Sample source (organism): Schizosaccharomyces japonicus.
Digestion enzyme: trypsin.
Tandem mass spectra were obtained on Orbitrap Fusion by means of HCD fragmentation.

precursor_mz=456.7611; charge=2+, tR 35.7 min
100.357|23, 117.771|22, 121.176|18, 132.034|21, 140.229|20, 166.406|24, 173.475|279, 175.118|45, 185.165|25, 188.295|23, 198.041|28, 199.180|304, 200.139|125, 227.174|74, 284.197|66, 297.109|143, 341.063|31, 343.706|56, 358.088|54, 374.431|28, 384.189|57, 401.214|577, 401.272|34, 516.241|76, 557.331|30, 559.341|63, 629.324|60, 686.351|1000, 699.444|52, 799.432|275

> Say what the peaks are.
- 175.118: y1
- 199.180: a2
- 227.174: b2
- 284.197: b3
- 384.189: y3-NH3
- 401.214: y3
- 516.241: y4
- 629.324: y5
- 686.351: y6
- 799.432: y7

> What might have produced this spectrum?
ILGLDPER
Probability: 99%

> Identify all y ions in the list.
y1, y3, y4, y5, y6 and y7.

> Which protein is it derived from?
acetyl-CoA C-acetyltransferase (erg10, B6JVK0), residues 332 to 339.

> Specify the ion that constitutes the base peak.
The peak at m/z 686.351 is assigned to y6, which represents the last 6 residues (GLDPER), charge 1+.

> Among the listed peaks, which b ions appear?
b2 and b3.